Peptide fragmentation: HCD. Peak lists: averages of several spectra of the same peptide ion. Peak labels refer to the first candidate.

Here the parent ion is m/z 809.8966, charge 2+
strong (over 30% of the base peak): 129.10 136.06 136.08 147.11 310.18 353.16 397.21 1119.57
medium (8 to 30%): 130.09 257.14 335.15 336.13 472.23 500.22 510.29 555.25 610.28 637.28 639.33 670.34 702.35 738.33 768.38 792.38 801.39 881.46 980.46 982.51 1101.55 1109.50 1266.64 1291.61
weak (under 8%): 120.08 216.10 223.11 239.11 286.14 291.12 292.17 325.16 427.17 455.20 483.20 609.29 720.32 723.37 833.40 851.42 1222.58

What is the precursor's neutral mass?
Taking the proton mass 1.00728 off the m/z and then multiplying by 2 gives 1617.779 Da.

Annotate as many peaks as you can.
imm. F = 120.08; y1-H2O = 129.10; y1-NH3 = 130.09; imm. Y = 136.08; y1 = 147.11; b2 = 216.10; int HT = 239.11; y2-H2O = 292.17; y2 = 310.18; a3 = 325.16; b3-H2O = 335.15; b3-NH3 = 336.13; b3 = 353.16; y3 = 397.21; a4 = 472.23; b4-NH3 = 483.20; b4 = 500.22; y4 = 510.29; b9++ = 555.25; a5 = 609.29; b5 = 637.28; y5 = 639.33; y11++ = 702.35; b6-H2O = 720.32; b6 = 738.33; y6 = 768.38; parent-NH3++ = 801.39; b7-H2O = 833.40; b7 = 851.42; y7 = 881.46; b8 = 980.46; y8 = 982.51; y9-H2O = 1101.55; b9 = 1109.50; y9 = 1119.57; b10 = 1222.58; y10 = 1266.64; b11-H2O = 1291.61

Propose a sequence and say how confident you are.
TNHFHTIEELSYK [99%]